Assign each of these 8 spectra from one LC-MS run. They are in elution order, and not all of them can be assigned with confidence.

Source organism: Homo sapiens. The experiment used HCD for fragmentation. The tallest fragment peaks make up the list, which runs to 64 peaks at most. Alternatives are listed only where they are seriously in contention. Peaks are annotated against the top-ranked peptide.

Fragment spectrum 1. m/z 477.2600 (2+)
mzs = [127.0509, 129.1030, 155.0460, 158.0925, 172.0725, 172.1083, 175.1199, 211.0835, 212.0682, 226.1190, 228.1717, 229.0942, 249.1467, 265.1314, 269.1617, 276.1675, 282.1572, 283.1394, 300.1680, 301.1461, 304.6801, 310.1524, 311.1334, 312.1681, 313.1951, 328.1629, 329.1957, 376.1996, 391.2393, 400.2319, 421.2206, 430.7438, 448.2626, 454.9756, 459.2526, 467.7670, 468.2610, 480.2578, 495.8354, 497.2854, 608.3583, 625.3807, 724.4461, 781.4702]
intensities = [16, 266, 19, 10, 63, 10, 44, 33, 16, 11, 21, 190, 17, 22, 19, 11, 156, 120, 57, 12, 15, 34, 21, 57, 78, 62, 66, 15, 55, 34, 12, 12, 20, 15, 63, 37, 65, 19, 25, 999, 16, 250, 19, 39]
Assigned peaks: 175.1199 y(1) +R | 329.1957 y(3) +PG | 400.2319 y(4) +A | 497.2854 y(5) +P | 249.1467 y(5)^2 | 625.3807 y(6) +K | 313.1951 y(6)^2 | 724.4461 y(7) +V | 781.4702 y(8) +G | 391.2393 y(8)^2 | 448.2626 y(9)^2 +N | 172.0725 b(2) +GN | 229.0942 b(3) +G | 328.1629 b(4) +V | 158.0925 y(1)-NH3 | 312.1681 y(3)-NH3 | 480.2578 y(5)-NH3 | 608.3583 y(6)-NH3 | 304.6801 y(6)-NH3^2 | 155.0460 b(2)-NH3 | 211.0835 b(3)-H2O | 212.0682 b(3)-NH3 | 310.1524 b(4)-H2O | 311.1334 b(4)-NH3 | 300.1680 a(4) | 467.7670 prec-H2O^2 | 468.2610 prec-NH3^2 | 226.1190 int. APG | 228.1717 int. VK
Sequence: GNGVKPAPGR as its M+1 isotope
Probability correct: 90%
Other candidates: none in contention
Organism: Homo sapiens | Neutral mass: 952.505 Da (M+1 peak) | Order not shown by the fragments: P8-G9

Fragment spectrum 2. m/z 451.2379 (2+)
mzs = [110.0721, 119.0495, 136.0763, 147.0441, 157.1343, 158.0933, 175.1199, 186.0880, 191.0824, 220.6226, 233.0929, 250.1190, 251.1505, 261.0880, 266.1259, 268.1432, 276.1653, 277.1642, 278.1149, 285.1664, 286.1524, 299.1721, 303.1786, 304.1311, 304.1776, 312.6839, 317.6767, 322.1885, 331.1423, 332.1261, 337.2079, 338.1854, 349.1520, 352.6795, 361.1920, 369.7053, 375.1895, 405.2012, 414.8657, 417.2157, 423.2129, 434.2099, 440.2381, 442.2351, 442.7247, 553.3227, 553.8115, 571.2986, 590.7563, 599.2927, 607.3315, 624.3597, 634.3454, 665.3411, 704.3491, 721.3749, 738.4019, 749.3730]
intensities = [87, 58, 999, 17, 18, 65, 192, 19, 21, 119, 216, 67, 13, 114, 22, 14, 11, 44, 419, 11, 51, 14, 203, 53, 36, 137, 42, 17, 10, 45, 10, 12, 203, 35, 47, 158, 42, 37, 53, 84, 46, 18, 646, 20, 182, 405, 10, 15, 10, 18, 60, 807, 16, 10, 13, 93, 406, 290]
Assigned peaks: 175.1199 y(1) +R | 303.1786 y(2) +Q | 440.2381 y(3) +H | 553.3227 y(4) +L | 277.1642 y(4)^2 | 624.3597 y(5) +A | 312.6839 y(5)^2 | 738.4019 y(6) +N | 369.7053 y(6)^2 | 278.1149 b(2) +YN | 349.1520 b(3) +A | 599.2927 b(5) +LH | 158.0933 y(1)-NH3 | 285.1664 y(2)-H2O | 286.1524 y(2)-NH3 | 423.2129 y(3)-NH3 | 607.3315 y(5)-NH3 | 721.3749 y(6)-NH3 | 361.1920 y(6)-NH3^2 | 261.0880 b(2)-NH3 | 331.1423 b(3)-H2O | 332.1261 b(3)-NH3 | 250.1190 a(2) | 571.2986 a(5) | 442.2351 prec-H2O^2 | 442.7247 prec-NH3^2 | 186.0880 int. NA | 251.1505 int. LH | 266.1259 int. HQ | 299.1721 int. NAL | 322.1885 int. ALH | 110.0721 Imm-H | 136.0763 Imm-Y
Sequence: YNALHQR
Probability correct: 99%
Other candidates: none in contention
Neutral mass: 900.461 Da | Order not shown by the fragments: none

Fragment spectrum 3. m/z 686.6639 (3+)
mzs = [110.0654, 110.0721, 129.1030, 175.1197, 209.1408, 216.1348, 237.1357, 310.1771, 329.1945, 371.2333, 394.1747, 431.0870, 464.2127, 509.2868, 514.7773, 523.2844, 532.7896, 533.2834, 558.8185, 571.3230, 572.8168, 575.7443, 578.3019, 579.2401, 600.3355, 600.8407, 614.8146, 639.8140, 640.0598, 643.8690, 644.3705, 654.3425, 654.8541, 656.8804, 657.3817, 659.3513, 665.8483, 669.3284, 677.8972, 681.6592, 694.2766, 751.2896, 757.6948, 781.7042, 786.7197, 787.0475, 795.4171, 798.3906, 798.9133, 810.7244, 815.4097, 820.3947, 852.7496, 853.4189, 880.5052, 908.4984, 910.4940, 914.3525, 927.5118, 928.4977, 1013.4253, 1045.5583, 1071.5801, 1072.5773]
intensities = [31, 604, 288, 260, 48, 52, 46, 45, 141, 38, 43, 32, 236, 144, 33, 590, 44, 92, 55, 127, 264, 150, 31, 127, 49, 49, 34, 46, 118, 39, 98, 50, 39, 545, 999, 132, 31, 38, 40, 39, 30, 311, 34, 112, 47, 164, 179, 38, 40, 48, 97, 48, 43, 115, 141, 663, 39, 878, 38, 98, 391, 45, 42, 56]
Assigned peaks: 175.1197 y(1) +R | 464.2127 y(4) +SSD | 579.2401 y(5) +D | 751.2896 y(7) +GD | 914.3525 y(8) +Y | 1013.4253 y(9) +V | 575.7443 y(10)^2 +H | 795.4171 b(9) | 908.4984 b(10) +I | 1045.5583 b(11) +H | 523.2844 b(11)^2 | 572.8168 b(12)^2 +V | 880.5052 a(10) | 209.1408 int. HV-CO | 237.1357 int. HV | 110.0721 Imm-H
Sequence: GEGARPGGIIHVYGDDSSDR
Probability correct: 90%
Other candidates: none in contention
Organism: Homo sapiens | Neutral mass: 2056.970 Da | Order not shown by the fragments: G1-I9, G14-D15, S17-D19

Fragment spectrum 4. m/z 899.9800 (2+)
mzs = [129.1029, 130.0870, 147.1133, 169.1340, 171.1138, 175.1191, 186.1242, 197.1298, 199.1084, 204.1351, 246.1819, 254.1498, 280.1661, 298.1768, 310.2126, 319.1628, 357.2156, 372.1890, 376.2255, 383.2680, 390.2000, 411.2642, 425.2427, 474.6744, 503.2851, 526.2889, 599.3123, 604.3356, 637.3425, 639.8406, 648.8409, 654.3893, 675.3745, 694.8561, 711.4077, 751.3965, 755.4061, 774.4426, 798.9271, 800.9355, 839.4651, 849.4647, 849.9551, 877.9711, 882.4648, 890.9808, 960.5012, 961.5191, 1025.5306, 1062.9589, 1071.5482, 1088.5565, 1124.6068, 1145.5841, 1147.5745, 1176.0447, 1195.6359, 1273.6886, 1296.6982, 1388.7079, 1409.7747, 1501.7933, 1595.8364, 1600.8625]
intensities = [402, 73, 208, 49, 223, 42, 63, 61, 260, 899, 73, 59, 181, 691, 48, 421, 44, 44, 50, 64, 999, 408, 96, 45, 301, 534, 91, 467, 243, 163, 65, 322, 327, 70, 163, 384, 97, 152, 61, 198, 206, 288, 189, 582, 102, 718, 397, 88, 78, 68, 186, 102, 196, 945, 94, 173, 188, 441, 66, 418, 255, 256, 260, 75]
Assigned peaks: 147.1133 y(1) +K | 204.1351 y(2) +G | 319.1628 y(3) +N(deam) | 390.2000 y(4) +A | 503.2851 y(5) +I | 604.3356 y(6) +T | 675.3745 y(7) +A | 774.4426 y(8) +V | 960.5012 y(10) +GE | 1088.5565 y(11) +Q | 1145.5841 y(12) +G | 1273.6886 y(13) +K | 637.3425 y(13)^2 | 1388.7079 y(14) +D | 694.8561 y(14)^2 | 1501.7933 y(15) +L | 751.3965 y(15)^2 | 1600.8625 y(16) +V | 800.9355 y(16)^2 | 849.4647 y(17)^2 +P | 199.1084 b(2) +TP | 298.1768 b(3) +V | 411.2642 b(4) +L | 526.2889 b(5) +D | 654.3893 b(6) +K | 711.4077 b(7) +G | 839.4651 b(8) +Q | 1025.5306 b(10) +GE | 1124.6068 b(11) +V | 1195.6359 b(12) +A | 1296.6982 b(13) +T | 648.8409 b(13)^2 | 1409.7747 b(14) +I | 1595.8364 b(16) +AN(deam) | 129.1029 y(1)-H2O | 130.0870 y(1)-NH3 | 186.1242 y(2)-H2O | 372.1890 y(4)-H2O | 1071.5482 y(11)-NH3 | 280.1661 b(3)-H2O | 639.8406 b(13)-H2O^2 | 171.1138 a(2) | 383.2680 a(4) | 890.9808 prec-H2O^2 | 169.1340 int. PV-CO | 197.1298 int. PV | 310.2126 int. PVL | 357.2156 int. LDK | 425.2427 int. PVLD
Sequence: TPVLDKGQGEVATIAN(deam)GK
Probability correct: 90%
Other candidates: none in contention
Organism: Homo sapiens | Neutral mass: 1797.945 Da | Order not shown by the fragments: G9-E10

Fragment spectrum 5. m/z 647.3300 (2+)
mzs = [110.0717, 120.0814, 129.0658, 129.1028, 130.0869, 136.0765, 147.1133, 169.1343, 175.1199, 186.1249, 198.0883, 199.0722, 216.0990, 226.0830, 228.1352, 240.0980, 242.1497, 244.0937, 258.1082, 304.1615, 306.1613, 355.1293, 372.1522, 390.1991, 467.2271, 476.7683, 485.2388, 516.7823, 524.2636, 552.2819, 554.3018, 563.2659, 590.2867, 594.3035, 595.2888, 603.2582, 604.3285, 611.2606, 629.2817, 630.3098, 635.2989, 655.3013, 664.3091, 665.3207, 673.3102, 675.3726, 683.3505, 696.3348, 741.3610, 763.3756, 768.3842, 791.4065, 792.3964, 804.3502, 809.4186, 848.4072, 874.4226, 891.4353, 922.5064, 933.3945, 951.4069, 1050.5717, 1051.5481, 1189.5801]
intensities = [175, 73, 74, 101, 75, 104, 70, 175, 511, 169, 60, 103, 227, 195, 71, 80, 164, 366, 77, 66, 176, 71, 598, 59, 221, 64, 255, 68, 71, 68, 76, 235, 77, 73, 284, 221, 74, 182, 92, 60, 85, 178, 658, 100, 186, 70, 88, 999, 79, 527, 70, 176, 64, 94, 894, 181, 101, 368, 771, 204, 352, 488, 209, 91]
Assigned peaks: 175.1199 y(1) +R | 304.1615 y(2) +E | 467.2271 y(3) +Y | 595.2888 y(4) +Q | 696.3348 y(5) +T | 809.4186 y(6) +L | 922.5064 y(7) +L | 1050.5717 y(8) +Q | 244.0937 b(2) +NE | 372.1522 b(3) +Q | 485.2388 b(4) +L | 791.4065 y(6)-H2O | 792.3964 y(6)-NH3 | 516.7823 y(8)-H2O^2 | 226.0830 b(2)-H2O | 355.1293 b(3)-NH3 | 216.0990 a(2) | 240.0980 int. EQ-H2O | 242.1497 int. QL | 258.1082 int. EQ | 136.0765 Imm-Y
Sequence: NEQLLTQYER
Probability correct: 50%
Other candidates: NEQLITQYER (confidence 50%)
Leucine and isoleucine cannot be told apart here.
Neutral mass: 1292.645 Da

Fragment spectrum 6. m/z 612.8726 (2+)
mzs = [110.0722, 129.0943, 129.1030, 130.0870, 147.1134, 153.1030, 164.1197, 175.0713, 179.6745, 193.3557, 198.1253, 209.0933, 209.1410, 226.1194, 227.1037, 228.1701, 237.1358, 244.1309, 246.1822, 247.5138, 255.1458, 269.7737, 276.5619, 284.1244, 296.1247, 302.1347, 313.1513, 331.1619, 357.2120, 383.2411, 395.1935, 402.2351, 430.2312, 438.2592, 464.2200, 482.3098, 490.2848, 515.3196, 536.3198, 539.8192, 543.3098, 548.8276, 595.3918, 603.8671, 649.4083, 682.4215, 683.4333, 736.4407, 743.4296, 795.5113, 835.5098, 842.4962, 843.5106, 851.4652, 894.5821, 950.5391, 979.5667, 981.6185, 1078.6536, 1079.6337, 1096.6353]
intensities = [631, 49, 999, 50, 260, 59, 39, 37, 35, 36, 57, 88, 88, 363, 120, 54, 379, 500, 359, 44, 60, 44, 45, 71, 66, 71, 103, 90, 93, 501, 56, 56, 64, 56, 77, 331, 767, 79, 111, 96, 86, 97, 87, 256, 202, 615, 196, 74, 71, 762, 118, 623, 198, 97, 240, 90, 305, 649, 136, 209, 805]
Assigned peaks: 147.1134 y(1) +K | 246.1822 y(2) +V | 383.2411 y(3) +H | 482.3098 y(4) +V | 595.3918 y(5) +L | 682.4215 y(6) +S | 795.5113 y(7) +L | 894.5821 y(8) +V | 981.6185 y(9) +S | 1096.6353 y(10) +D | 548.8276 y(10)^2 | 244.1309 b(2) +KD | 331.1619 b(3) +S | 430.2312 b(4) +V | 543.3098 b(5) +L | 743.4296 b(7) +SL | 842.4962 b(8) +V | 979.5667 b(9) +H | 490.2848 b(9)^2 | 539.8192 b(10)^2 +V | 129.1030 y(1)-H2O | 130.0870 y(1)-NH3 | 228.1701 y(2)-H2O | 226.1194 b(2)-H2O | 227.1037 b(2)-NH3 | 313.1513 b(3)-H2O | 402.2351 a(4) | 515.3196 a(5) | 603.8671 prec-H2O^2 | 209.1410 int. VH-CO | 237.1358 int. VH | 284.1244 int. DSV-H2O | 302.1347 int. DSV | 110.0722 Imm-H
Sequence: KDSVLSLVHVK
Probability correct: 99%
Other candidates: none in contention
Organism: Homo sapiens | Neutral mass: 1223.731 Da | Order not shown by the fragments: none

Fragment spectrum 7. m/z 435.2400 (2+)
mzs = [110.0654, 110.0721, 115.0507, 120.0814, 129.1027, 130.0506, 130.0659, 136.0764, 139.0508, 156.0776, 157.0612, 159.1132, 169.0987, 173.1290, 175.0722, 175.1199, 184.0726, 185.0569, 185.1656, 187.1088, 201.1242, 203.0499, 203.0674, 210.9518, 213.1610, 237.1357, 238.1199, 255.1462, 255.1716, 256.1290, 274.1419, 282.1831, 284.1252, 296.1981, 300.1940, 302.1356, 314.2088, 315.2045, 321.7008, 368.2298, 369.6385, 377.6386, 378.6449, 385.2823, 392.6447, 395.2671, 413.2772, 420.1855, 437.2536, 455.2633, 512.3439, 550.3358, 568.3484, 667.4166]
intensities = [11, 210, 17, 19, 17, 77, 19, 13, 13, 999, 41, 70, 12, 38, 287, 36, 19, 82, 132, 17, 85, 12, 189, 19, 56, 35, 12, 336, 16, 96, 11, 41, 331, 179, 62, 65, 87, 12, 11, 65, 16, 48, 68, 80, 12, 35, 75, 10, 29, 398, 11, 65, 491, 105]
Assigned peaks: 156.0776 y(1) +H | 255.1462 y(2) +V | 368.2298 y(3) +L | 455.2633 y(4) +S | 568.3484 y(5) +L | 667.4166 y(6) +V | 203.0674 b(2) +DS | 302.1356 b(3) +V | 237.1357 y(2)-H2O | 437.2536 y(4)-H2O | 550.3358 y(5)-H2O | 185.0569 b(2)-H2O | 284.1252 b(3)-H2O | 175.0722 a(2) | 274.1419 a(3) | 159.1132 int. SV-CO | 169.0987 int. SV-H2O | 173.1290 int. LS-CO | 185.1656 int. VL-CO | 187.1088 int. SV | 201.1242 int. LS | 213.1610 int. VL | 282.1831 int. SVL-H2O | 296.1981 int. LSL-H2O | 300.1940 int. SVL | 314.2088 int. LSL | 413.2772 int. VLSL | 110.0721 Imm-H
Sequence: DSVLSLVH
Probability correct: 90%
Other candidates: none in contention
Organism: Homo sapiens | Neutral mass: 868.465 Da | Order not shown by the fragments: D1-S2

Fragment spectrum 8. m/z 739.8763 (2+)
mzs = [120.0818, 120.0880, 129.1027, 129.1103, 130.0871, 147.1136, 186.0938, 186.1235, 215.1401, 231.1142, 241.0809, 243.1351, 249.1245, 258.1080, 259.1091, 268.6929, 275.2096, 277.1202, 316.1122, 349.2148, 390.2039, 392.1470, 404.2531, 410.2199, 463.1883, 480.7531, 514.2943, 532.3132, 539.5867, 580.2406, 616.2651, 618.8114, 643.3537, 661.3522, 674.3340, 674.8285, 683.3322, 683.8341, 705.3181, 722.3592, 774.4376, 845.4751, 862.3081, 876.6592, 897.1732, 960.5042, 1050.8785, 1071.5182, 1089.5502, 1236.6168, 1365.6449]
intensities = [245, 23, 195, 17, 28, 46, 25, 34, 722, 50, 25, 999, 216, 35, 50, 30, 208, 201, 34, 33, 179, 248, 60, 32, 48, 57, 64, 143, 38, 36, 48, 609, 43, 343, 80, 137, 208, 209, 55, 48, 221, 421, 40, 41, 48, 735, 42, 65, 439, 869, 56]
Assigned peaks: 147.1136 y(1) +K | 275.2096 y(2) +K | 404.2531 y(3) +E | 532.3132 y(4) +Q | 661.3522 y(5) +E | 774.4376 y(6) +L | 845.4751 y(7) +A | 960.5042 y(8) +D | 480.7531 y(8)^2 | 1089.5502 y(9) +E | 1236.6168 y(10) +F | 618.8114 y(10)^2 | 1365.6449 y(11) +E | 683.3322 y(11)^2 | 243.1351 b(2) +IE | 390.2039 b(3) +F | 705.3181 b(6) +EDA | 129.1027 y(1)-H2O | 130.0871 y(1)-NH3 | 514.2943 y(4)-H2O | 674.3340 y(11)-H2O^2 | 674.8285 y(11)-NH3^2 | 616.2651 b(5)-H2O | 215.1401 a(2) | 249.1245 int. EF-CO | 258.1080 int. EQ | 259.1091 int. EF-H2O | 277.1202 int. EF | 392.1470 int. FED | 463.1883 int. FEDA | 120.0818 Imm-F | 683.8341 y(11)^2 13C
Sequence: IEFEDALEQEKK
Probability correct: 99%
Other candidates: none in contention
Organism: Homo sapiens | Neutral mass: 1477.738 Da | Order not shown by the fragments: none